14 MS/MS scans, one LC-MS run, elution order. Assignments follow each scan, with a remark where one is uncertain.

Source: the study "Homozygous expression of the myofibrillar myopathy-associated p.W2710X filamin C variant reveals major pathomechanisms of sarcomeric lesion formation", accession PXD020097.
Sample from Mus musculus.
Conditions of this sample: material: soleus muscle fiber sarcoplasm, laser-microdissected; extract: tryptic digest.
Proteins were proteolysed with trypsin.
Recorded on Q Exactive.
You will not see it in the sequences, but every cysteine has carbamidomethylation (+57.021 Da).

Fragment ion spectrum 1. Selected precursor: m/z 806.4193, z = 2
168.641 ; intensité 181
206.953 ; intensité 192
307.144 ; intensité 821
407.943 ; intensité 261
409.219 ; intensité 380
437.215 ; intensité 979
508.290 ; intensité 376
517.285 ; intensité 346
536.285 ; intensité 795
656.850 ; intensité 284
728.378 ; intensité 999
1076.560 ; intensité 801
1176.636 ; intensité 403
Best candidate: VEAHVYGKPNPICK (90%)
Calculated monoisotopic mass: 1610.8239 Da; Share of listed intensity explained: 85%; Bonds covered: 6 of 13; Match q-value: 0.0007; Protein match: Titin (Ttn, A2ASS6); Neutral mass: 1610.824 Da; Order not shown by the fragments: V1-A3, Y6-K8, P9-N10, P11-I12, C13-K14
Fragment assignments: y6+ 728.378, b4+ 437.215, y2+ 307.144, y9+ 1076.560, b5+ 536.285, a4+ 409.219, a5+ 508.290, y4+ 517.285, y11++ 656.850

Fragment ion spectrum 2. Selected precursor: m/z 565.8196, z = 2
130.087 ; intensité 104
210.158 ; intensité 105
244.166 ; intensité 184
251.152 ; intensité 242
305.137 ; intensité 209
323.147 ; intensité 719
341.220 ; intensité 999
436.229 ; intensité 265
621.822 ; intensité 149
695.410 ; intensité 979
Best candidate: GQHLPVSAPPK (90%)
Calculated monoisotopic mass: 1129.6244 Da; Share of listed intensity explained: 94%; Bonds covered: 4 of 10; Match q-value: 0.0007; Protein match: Titin (Ttn, A2ASS6); Neutral mass: 1129.625 Da; Order not shown by the fragments: G1-H3, P5-A8, P10-K11
Fragment assignments: y3+ 341.220, y7+ 695.410, b3+ 323.147, b4+ 436.229, internal HL 251.152, b3-H2O+ 305.137, y2+ 244.166, y1-NH3+ 130.087

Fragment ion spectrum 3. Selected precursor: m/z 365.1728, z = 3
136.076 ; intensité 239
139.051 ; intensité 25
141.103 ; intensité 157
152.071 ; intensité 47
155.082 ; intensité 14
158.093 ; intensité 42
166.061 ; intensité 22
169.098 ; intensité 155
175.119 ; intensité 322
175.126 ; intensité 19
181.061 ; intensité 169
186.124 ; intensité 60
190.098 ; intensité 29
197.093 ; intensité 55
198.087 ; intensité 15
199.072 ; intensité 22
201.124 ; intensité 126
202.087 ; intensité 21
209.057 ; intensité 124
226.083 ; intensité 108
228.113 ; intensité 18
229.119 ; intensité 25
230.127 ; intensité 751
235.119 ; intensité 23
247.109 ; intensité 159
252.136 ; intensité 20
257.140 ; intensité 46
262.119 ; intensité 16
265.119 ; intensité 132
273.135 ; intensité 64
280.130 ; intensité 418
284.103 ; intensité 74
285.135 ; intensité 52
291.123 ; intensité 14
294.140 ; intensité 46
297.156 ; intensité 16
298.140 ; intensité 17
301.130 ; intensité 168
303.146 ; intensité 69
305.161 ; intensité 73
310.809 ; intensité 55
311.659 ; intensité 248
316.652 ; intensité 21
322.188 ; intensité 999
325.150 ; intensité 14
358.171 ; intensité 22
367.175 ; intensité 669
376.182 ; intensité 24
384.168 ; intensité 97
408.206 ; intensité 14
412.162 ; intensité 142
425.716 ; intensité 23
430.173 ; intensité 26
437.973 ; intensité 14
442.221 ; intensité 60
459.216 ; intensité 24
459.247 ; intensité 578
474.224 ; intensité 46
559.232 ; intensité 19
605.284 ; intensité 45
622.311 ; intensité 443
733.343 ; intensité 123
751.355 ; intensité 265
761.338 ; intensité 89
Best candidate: ENVEYHFR (99%)
Calculated monoisotopic mass: 1092.4989 Da; Share of listed intensity explained: 72%; Bonds covered: 6 of 7; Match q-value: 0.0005; Protein match: Titin (Ttn, A2ASS6); Neutral mass: 1092.497 Da; Order not shown by the fragments: E1-N2
Fragment assignments: y2+ 322.188, y3++ 230.127, y5-H2O++ 367.175, y3+ 459.247, y4+ 622.311, y1+ 175.119, y5+ 751.355, y4++ 311.659, imm(Y) 136.076, internal YH 301.130, internal EYH-H2O 412.162, internal VE-CO 201.124, y5-H2O+ 733.343, b2-H2O+ 226.083, y2-NH3+ 305.161, y4-NH3++ 303.146, internal YH-CO 273.135, y3-NH3+ 442.221, internal HF 285.135, internal HF-CO 257.140, y7-NH3++ 474.224, y4-NH3+ 605.284, y1-NH3+ 158.093, internal EYH 430.173, internal VE 229.119, y5++ 376.182, y6++ 425.716, b3-H2O+ 325.150

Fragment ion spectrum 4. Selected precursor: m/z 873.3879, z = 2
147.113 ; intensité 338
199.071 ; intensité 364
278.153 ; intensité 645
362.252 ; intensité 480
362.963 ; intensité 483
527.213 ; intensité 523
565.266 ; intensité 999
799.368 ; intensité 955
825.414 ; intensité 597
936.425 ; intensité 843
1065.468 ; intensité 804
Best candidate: ESLSTYEHYASAEMK (90%)
Calculated monoisotopic mass: 1744.7614 Da; Share of listed intensity explained: 70%; Bonds covered: 6 of 14; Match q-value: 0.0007; Protein match: Titin (Ttn, A2ASS6); Neutral mass: 1744.761 Da; Order not shown by the fragments: E1-Y6, Y9-A10, S11-E13
Fragment assignments: y5+ 565.266, y7+ 799.368, y8+ 936.425, y9+ 1065.468, y2+ 278.153, b2-H2O+ 199.071, y1+ 147.113

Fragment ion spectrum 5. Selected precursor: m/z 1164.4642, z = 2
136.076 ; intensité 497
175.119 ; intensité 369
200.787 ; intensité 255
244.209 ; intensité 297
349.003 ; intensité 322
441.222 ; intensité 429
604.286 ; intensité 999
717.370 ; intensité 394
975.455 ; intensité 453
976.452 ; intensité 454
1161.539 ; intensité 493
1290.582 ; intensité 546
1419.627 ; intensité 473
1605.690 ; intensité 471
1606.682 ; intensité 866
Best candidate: EEGYDEGEEEWEEIYHER (99%)
Calculated monoisotopic mass: 2326.9138 Da; Share of listed intensity explained: 88%; Bonds covered: 9 of 17; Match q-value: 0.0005; Protein match: Titin (Ttn, A2ASS6); Neutral mass: 2326.914 Da; Order not shown by the fragments: E1-E6, G7-E8, H16-E17
Fragment assignments: y4+ 604.286, y12+ 13C 1606.682, y9+ 1290.582, imm(Y) 136.076, y8+ 1161.539, y10+ 1419.627, y12+ 1605.690, y7+ 13C 976.452, y7+ 975.455, y3+ 441.222, y5+ 717.370, y1+ 175.119

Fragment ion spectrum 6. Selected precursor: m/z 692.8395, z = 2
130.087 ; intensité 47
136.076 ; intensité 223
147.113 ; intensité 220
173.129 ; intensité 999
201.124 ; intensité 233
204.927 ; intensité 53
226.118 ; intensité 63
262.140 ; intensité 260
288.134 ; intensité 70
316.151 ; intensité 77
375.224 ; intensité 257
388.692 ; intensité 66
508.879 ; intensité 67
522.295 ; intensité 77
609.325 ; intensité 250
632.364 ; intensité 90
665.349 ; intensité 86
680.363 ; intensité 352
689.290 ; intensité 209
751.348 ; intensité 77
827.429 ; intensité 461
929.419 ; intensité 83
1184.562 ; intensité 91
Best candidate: no reliable match
Neutral mass: 1383.664 Da

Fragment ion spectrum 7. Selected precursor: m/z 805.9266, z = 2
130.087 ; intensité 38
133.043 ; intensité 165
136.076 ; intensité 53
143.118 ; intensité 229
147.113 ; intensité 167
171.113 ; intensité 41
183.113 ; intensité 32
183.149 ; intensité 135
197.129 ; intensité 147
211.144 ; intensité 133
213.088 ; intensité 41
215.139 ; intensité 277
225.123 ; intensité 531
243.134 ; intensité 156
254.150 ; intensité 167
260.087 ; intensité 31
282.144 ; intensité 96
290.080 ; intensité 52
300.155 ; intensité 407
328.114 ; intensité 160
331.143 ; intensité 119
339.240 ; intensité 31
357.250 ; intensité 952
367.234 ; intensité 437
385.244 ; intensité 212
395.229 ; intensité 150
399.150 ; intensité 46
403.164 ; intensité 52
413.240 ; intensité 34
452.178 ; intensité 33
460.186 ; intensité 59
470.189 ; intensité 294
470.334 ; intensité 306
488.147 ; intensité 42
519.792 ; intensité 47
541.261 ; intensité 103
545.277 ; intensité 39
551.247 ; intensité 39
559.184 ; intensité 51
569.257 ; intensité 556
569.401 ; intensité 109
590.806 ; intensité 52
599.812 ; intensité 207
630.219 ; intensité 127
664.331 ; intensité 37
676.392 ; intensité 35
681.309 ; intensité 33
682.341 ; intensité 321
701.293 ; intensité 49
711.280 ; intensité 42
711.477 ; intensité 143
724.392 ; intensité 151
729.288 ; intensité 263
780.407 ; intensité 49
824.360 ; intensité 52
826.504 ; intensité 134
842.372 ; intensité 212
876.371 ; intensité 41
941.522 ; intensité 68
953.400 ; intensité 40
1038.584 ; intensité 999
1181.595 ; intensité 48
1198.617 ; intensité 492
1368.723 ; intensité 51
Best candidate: unidentified
Neutral mass: 1609.839 Da

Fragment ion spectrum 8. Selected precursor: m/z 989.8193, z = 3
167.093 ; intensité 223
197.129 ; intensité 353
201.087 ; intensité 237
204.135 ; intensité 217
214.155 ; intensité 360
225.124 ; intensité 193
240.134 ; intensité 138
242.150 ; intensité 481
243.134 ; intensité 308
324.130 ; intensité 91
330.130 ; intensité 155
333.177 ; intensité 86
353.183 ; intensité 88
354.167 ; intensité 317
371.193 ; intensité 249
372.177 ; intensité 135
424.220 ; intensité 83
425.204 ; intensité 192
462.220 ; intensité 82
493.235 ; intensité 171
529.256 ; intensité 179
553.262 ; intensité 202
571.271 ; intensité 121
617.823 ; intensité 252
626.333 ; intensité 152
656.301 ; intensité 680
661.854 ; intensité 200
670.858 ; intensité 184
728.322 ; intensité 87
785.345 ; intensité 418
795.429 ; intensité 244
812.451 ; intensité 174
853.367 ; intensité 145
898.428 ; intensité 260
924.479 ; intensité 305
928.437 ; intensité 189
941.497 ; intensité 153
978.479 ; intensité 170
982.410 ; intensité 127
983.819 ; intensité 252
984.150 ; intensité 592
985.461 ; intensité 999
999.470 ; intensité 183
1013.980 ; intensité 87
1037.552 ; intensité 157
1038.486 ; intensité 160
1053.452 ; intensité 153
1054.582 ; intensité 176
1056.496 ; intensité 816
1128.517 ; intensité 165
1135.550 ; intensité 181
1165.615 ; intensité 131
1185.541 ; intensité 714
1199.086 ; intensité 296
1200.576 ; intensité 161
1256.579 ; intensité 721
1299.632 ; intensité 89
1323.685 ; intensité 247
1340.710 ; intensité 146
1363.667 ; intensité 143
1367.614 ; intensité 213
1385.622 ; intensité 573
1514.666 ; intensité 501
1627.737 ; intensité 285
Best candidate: not identified
Neutral mass: 2966.436 Da

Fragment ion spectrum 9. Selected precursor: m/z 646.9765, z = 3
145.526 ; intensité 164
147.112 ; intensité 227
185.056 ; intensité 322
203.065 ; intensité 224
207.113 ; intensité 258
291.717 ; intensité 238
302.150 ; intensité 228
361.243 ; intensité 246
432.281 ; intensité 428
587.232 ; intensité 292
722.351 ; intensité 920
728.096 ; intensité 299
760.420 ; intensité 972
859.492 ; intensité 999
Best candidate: DDENLQMSFVDNVATLK (90%)
Calculated monoisotopic mass: 1937.9041 Da; Share of listed intensity explained: 58%; Bonds covered: 6 of 16; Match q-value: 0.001; Protein match: Titin (Ttn, A2ASS6); Neutral mass: 1937.908 Da; Order not shown by the fragments: D1-L5, Q6-F9, D11-V13, T15-L16
Fragment assignments: y8+ 859.492, y7+ 760.420, y4+ 432.281, b5+ 587.232, y3+ 361.243, y1+ 147.112, a2+ 203.065

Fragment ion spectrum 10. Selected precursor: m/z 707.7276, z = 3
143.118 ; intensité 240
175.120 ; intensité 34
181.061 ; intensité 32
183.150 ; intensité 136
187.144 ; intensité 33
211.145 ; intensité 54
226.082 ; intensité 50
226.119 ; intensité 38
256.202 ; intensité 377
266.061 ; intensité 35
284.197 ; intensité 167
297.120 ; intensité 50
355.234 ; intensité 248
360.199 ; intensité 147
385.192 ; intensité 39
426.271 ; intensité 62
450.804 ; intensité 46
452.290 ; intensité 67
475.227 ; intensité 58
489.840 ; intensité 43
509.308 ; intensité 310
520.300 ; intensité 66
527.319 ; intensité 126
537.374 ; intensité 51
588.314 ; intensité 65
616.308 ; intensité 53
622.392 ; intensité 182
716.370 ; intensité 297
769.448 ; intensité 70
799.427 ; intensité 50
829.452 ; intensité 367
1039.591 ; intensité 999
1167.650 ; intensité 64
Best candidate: no reliable match
Neutral mass: 2120.161 Da

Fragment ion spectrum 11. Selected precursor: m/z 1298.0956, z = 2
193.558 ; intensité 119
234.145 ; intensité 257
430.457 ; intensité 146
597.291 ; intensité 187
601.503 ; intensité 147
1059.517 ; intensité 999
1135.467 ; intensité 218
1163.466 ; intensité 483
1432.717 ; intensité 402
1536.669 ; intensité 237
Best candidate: AYEDAAEEFHPYIPFFATFDSK (60%)
Neutral mass: 2594.177 Da
Fragment assignments: y9+ 1059.517, b10+ 1163.466, y12+ 1432.717, y2+ 234.145, b13+ 1536.669, a10+ 1135.467, y5+ 597.291

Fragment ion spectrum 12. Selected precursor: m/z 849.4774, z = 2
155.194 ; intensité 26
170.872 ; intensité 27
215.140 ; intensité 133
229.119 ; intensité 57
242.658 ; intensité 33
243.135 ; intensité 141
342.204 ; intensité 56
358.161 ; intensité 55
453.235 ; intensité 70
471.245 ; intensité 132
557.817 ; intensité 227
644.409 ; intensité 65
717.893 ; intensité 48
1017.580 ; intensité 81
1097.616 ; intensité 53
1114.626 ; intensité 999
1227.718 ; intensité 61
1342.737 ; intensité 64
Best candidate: ELIDLPPFEIVTGVR (90%)
Calculated monoisotopic mass: 1696.9400 Da; Share of listed intensity explained: 90%; Bonds covered: 6 of 14; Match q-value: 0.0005; Protein match: C->U-editing enzyme APOBEC-2 (Apobec2, Q9WV35); Neutral mass: 1696.940 Da; Order not shown by the fragments: E1-L2, P7-E9, I10-R15
Fragment assignments: y10+ 1114.626, y10++ 557.817, b2+ 243.135, a2+ 215.140, b4+ 471.245, y9+ 1017.580, b4-H2O+ 453.235, y6+ 644.409, y12+ 1342.737, y11+ 1227.718, internal ID 229.119, internal LID 342.204

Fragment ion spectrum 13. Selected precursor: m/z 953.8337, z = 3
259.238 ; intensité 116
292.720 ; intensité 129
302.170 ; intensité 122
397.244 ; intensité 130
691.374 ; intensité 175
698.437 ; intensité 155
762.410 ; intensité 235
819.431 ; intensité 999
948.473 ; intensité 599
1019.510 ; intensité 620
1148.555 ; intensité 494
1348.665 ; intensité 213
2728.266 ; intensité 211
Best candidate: SLTILGLTLEDAGQVTVEAEGASSSAALR (90%)
Calculated monoisotopic mass: 2858.4873 Da; Share of listed intensity explained: 89%; Bonds covered: 9 of 28; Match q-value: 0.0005; Protein match: Obscurin (Obscn, A2AAJ9); Neutral mass: 2858.479 Da; Order not shown by the fragments: S1-T3, I4-L7, T8-V15, T16-V17, S23-R29
Fragment assignments: y9+ 819.431, y11+ 1019.510, y10+ 948.473, y12+ 1148.555, y8+ 762.410, y14+ 1348.665, y7+ 691.374, b7+ 698.437, b4-H2O+ 397.244, b3+ 302.170

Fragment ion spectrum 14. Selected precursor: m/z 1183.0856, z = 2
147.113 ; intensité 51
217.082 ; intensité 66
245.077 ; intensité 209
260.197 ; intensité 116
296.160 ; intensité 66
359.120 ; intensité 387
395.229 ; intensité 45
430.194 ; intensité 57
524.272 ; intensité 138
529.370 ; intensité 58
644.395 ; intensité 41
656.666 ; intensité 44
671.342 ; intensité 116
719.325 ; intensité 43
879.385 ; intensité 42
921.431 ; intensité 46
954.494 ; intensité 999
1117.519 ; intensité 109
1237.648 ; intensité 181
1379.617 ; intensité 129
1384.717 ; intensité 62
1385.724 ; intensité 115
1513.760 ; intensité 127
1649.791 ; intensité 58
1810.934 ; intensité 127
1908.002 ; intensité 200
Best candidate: DENVPPTVEFGPEYFDGLVIK (99%)
Calculated monoisotopic mass: 2364.1525 Da; Share of listed intensity explained: 77%; Bonds covered: 11 of 20; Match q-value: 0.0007; Protein match: Titin (Ttn, A2ASS6); Neutral mass: 2364.157 Da; Order not shown by the fragments: D1-E2, P6-V8, G11-F15, G17-V19
Fragment assignments: y17++ 954.494, b3+ 359.120, b2+ 245.077, y11+ 1237.648, internal PPTVE 524.272, y16+ 1810.934, y13+ 1513.760, y2+ 260.197, internal PPTVEF 671.342, a2+ 217.082, internal PPT 296.160, y12+ 1384.717, y5+ 529.370, y1+ 147.113, internal VPPT 395.229, y6+ 644.395